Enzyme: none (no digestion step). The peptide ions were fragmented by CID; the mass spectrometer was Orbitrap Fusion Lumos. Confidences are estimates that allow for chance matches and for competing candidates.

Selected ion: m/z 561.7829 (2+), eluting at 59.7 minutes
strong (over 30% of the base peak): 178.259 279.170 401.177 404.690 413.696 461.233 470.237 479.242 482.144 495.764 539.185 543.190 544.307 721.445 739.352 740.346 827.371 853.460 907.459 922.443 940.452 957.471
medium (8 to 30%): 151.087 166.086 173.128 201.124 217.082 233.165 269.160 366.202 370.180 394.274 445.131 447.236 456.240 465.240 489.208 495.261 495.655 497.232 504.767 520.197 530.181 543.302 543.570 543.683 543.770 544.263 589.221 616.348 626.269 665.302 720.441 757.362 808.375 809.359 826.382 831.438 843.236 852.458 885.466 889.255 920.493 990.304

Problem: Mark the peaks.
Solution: 940.45 b8-NH3; 470.24 b8-H2O²⁺; 739.35 b6-H2O; 413.70 b7-H2O²⁺; 827.37 b7-NH3; 279.17 y2; 479.24 b8²⁺; 957.47 b8; 626.27 b5-H2O; 831.44 y7; 757.36 b6; 366.20 y3; 166.09 y1; 826.38 b7-H2O; 489.21 b4-H2O; 370.18 b6-H2O²⁺; 616.35 y5

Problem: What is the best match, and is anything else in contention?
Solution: QYSQHISLF (secure)

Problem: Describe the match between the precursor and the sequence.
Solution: That is an error of +0.6 ppm, since the calculated m/z is 561.7826.

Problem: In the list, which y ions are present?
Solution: y1, y2, y3, y5 and y7.

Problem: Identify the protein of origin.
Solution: Nostrin (NOSTRIN, Q8IVI9), residues 229 to 237.